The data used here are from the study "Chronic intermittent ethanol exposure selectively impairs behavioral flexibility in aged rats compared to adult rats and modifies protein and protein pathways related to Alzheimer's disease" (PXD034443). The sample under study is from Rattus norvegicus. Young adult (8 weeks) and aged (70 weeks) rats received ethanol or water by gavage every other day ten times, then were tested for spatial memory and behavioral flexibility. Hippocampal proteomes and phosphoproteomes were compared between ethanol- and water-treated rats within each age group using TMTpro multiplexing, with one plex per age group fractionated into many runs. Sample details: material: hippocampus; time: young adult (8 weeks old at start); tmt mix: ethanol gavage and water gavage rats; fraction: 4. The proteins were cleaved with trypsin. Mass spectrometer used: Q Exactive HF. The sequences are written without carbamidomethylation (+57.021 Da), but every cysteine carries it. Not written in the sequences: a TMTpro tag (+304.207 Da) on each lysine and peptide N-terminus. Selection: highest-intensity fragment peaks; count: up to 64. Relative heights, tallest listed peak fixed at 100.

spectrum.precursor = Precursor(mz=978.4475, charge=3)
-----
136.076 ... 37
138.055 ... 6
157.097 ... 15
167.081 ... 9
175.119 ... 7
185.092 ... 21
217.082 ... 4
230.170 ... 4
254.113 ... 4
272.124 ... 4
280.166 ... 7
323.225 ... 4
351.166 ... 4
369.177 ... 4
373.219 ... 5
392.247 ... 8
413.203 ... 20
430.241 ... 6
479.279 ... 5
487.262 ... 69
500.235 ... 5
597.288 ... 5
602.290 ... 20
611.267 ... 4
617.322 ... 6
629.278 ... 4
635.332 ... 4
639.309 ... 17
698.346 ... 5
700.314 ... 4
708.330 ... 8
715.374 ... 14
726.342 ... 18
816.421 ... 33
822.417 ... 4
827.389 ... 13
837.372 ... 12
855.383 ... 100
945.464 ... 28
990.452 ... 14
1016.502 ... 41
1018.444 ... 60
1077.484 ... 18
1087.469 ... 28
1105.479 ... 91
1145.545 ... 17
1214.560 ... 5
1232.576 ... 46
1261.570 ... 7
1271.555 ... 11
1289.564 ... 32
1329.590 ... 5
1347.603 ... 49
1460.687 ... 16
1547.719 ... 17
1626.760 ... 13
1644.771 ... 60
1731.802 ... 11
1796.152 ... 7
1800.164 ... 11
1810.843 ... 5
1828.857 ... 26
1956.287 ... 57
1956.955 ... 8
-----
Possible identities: {"SSCSEYSPSPSLDSEAETLDGGPTR": "99%"}
Modifications: only the fixed ones
Elemental formula: C114[13C]7H190N30[15N]2O50S
Calculated mass: 2932.3205 Da
Bond coverage: 23 of 24
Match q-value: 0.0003
Observed mass: 2932.321 Da
Annotation: 136.076 -> immonium Y | 157.097 -> int SP-CO | 167.081 -> int SP-H2O | 175.119 -> y1 | 185.092 -> int SP | 217.082 -> int SE | 254.113 -> int SPS-H2O | 272.124 -> int SPS | 369.177 -> int SPSP | 373.219 -> y3 | 392.247 -> b1 | 413.203 -> int PSLD | 430.241 -> y4 | 479.279 -> b2 | 487.262 -> y5 | 500.235 -> int PSLDS | 597.288 -> int PSPSLD | 602.290 -> y6 | 629.278 -> int PSLDSE | 639.309 -> b3 | 698.346 -> y7-NH3 | 708.330 -> b4-H2O | 715.374 -> y7 | 726.342 -> b4 | 816.421 -> y8 | 827.389 -> a5 | 837.372 -> b5-H2O | 855.383 -> b5 | 945.464 -> y9 | 990.452 -> a6 | 1016.502 -> y10 | 1018.444 -> b6 | 1077.484 -> a7 | 1087.469 -> b7-H2O | 1105.479 -> b7 | 1145.545 -> y11 | 1214.560 -> y12-H2O | 1232.576 -> y12 | 1261.570 -> a9 | 1271.555 -> y24^2 | 1289.564 -> b9 | 1329.590 -> y13-H2O | 1347.603 -> y13 | 1460.687 -> y14 | 1547.719 -> y15 | 1626.760 -> y16-H2O | 1644.771 -> y16 | 1731.802 -> y17 | 1810.843 -> y18-H2O | 1828.857 -> y18